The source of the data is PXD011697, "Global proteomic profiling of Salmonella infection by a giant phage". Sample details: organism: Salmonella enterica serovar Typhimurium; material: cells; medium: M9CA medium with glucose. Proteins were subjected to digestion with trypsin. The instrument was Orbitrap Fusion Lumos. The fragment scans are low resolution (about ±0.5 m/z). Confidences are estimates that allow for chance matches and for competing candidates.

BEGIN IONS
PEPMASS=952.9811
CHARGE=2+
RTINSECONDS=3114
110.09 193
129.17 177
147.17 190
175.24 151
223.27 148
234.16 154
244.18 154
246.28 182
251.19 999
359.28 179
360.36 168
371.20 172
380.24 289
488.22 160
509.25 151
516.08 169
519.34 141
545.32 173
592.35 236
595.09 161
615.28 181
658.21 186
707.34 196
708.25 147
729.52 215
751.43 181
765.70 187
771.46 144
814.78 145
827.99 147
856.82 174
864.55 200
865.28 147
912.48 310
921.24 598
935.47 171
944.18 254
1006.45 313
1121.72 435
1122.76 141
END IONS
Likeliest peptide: LHEEM(ox)KDYNALGITVR
Conf.: confident
Modifications: oxidation on M5
Precursor error: +0.8 ppm
Explained intensity: 45%
Bond coverage: 10 of 15
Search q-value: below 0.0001
Observed mass: 1903.948 Da
Order not fixed by the main ion series: L1-H2, M5-K6, Y8-N9, I13-V15
Annotation: 110.09 [imm(H)], 175.24 [y1], 223.27 [a2], 251.19 [b2], 380.24 [b3], 488.22 [y4], 509.25 [b4], 545.32 [y5], 658.21 [y6], 729.52 [y7], 827.99 [y14^2+], 944.18 [parent-H2O^2+], 1006.45 [y9], 1121.72 [y10], 1122.76 [y10 M+1]